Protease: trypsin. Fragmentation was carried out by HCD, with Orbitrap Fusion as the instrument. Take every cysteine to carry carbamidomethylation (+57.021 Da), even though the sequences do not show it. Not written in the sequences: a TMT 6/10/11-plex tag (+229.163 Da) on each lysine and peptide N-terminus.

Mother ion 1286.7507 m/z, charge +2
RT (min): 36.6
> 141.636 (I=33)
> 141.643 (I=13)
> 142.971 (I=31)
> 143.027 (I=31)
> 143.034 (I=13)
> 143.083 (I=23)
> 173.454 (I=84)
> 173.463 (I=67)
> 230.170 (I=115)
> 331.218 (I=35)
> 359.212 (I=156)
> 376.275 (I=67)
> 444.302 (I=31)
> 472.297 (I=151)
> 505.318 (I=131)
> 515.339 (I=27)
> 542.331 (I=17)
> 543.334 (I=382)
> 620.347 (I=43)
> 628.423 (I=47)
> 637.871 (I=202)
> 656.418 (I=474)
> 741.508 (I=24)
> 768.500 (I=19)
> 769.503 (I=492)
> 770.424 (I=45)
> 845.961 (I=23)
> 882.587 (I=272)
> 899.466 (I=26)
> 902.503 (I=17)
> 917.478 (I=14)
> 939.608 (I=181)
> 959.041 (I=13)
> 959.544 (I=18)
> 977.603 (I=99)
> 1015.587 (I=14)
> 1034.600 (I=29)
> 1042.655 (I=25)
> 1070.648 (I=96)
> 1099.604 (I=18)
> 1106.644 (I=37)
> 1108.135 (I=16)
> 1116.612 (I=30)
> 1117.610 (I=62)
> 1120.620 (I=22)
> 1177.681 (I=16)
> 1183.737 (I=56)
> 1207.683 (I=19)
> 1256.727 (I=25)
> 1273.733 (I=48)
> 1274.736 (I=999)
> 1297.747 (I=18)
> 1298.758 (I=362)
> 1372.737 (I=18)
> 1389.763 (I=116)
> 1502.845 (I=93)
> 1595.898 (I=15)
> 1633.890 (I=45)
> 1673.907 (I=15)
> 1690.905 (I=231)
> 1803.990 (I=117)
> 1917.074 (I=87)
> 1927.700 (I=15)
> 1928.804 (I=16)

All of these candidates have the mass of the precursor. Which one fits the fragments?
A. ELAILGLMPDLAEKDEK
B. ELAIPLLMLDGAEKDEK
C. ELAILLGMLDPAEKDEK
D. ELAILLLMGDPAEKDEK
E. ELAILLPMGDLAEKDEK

Candidate C. In terms of matched b and y ions, the counts are 22 for A, 15 for B, 29 for C, 25 for D and 21 for E.

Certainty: very strong
Fragment assignments: [(230.170, "tag ion"), (331.218, "a1"), (359.212, "b1"), (376.275, "y1"), (444.302, "a2"), (472.297, "b2"), (505.318, "y2"), (515.339, "a3"), (543.334, "b3"), (620.347, "y3"), (628.423, "a4"), (656.418, "b4"), (741.508, "a5"), (769.503, "b5"), (770.424, "internal PAEKD"), (845.961, "y11²⁺"), (882.587, "b6"), (899.466, "internal PAEKDE"), (902.503, "y12²⁺"), (939.608, "b7"), (959.041, "y13²⁺"), (959.544, "y13²⁺ isotope"), (977.603, "y4"), (1015.587, "y14²⁺"), (1034.600, "b15²⁺"), (1042.655, "a8"), (1070.648, "b8"), (1106.644, "y5"), (1177.681, "y6"), (1183.737, "b9"), (1256.727, "y7-H2O"), (1274.736, "y7"), (1298.758, "b10"), (1372.737, "y8-NH3"), (1389.763, "y8"), (1502.845, "y9"), (1595.898, "b13"), (1633.890, "y10"), (1690.905, "y11"), (1803.990, "y12"), (1917.074, "y13")]